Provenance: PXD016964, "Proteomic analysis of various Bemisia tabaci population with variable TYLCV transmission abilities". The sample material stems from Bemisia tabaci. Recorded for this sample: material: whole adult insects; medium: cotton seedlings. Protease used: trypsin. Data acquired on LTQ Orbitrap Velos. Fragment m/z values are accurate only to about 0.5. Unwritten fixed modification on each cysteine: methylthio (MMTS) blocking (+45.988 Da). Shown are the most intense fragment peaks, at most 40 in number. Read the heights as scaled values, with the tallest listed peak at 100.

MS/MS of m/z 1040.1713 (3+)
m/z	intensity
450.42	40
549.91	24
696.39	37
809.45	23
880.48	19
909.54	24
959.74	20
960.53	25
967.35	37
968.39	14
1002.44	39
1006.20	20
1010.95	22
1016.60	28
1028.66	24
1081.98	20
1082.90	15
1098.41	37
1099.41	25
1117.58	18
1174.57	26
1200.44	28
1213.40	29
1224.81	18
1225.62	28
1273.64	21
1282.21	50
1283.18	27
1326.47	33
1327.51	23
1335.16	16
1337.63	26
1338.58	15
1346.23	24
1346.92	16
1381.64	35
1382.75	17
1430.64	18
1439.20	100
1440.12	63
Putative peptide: LKDAQNTNAMLTTFNELDMSAIMDFRK (near certain)
Modifications: none
Elemental formula: C133H216N36O44S3
Precursor error: -0.4 ppm
Bond coverage: 19 of 26
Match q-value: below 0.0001
Source protein: Dihydrolipoyllysine-residue succinyltransferase component of 2-oxoglutarate dehydrogenase complex, mitochondrial (BEMITA_LOCUS12529, A0A9P0AL54)
Neutral mass: 3117.492 Da
Fragment annotation: 696.39 = y5; 809.45 = y6; 880.48 = y7; 967.35 = y8; 1098.41 = y9; 549.91 = y9++; 1213.40 = y10; 1326.47 = y11; 909.54 = y15++; 1016.60 = y17++; 1081.98 = y18++; 1117.58 = y19++; 1174.57 = y20++; 1224.81 = y21++; 1282.21 = y22++; 1346.23 = y23++; 1381.64 = y24++; 1439.20 = y25++; 1200.44 = b11; 1010.95 = b18++; 1335.16 = b24++; 959.74 = y16++ or y25+++; 968.39 = y8 13C; 1099.41 = y9 13C; 1327.51 = y11 13C